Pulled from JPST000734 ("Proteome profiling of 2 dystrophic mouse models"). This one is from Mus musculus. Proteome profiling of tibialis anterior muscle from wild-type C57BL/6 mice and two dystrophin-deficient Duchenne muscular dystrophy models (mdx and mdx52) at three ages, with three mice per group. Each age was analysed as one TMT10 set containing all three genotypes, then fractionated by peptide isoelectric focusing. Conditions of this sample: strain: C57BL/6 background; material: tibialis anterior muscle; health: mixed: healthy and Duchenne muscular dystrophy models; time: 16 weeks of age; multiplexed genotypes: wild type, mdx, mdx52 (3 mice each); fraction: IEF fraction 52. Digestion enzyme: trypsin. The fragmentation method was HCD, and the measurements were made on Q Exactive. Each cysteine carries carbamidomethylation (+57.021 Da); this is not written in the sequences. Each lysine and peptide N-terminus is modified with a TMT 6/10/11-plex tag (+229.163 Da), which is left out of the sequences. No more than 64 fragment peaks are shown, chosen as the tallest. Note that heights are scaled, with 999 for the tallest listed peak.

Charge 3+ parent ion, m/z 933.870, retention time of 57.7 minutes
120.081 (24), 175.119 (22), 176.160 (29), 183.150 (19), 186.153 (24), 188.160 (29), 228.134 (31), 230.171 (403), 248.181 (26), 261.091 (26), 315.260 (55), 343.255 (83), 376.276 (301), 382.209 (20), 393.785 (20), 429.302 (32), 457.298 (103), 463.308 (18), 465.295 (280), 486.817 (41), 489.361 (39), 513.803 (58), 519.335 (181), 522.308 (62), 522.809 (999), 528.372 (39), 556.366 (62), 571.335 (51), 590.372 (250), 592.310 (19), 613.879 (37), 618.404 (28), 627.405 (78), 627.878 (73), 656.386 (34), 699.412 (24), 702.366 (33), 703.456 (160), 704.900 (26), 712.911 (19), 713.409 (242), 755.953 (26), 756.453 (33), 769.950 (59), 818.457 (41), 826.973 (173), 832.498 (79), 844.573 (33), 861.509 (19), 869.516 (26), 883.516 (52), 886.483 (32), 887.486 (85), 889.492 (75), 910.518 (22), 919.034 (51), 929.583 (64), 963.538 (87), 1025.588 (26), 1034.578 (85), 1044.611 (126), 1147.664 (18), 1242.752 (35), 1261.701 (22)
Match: LNKDDPIGNINLAMEIAE(me)K
Match probability: 90%
Elemental formula: C115[13C]12H214N27[15N]3O37S
Monoisotopic mass: 2798.5821 Da
Intensity explained: 80%
Bonds covered: 17 of 18
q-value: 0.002
Protein: Alpha-actinin-2 (Actn2, Q9JI91)
Protein's organism: Mus musculus
Identified fragments:
- 376.276: y1 +K
- 519.335: y2 +E(me)
- 590.372: y3 +A
- 703.456: y4 +I
- 832.498: y5 +E
- 963.538: y6 +M
- 1034.578: y7 +A
- 1147.664: y8 +L
- 1261.701: y9 +N
- 343.255: b1 +L
- 457.298: b2 +N
- 929.583: b4 +KD
- 465.295: b4^2
- 1044.611: b5 +D
- 522.809: b5^2
- 571.335: b6^2 +P
- 627.878: b7^2 +I
- 656.386: b8^2 +G
- 713.409: b9^2 +N
- 769.950: b10^2 +I
- 826.973: b11^2 +N
- 883.516: b12^2 +L
- 919.034: b13^2 +A
- 513.803: b5-H2O^2
- 704.900: b9-NH3^2
- 818.457: b11-NH3^2
- 910.518: b13-NH3^2
- 315.260: a1
- 429.302: a2
- 228.134: internal NI
- 261.091: internal ME
- 382.209: internal PIGN
- 702.366: internal NKDD
- 230.171: intact tag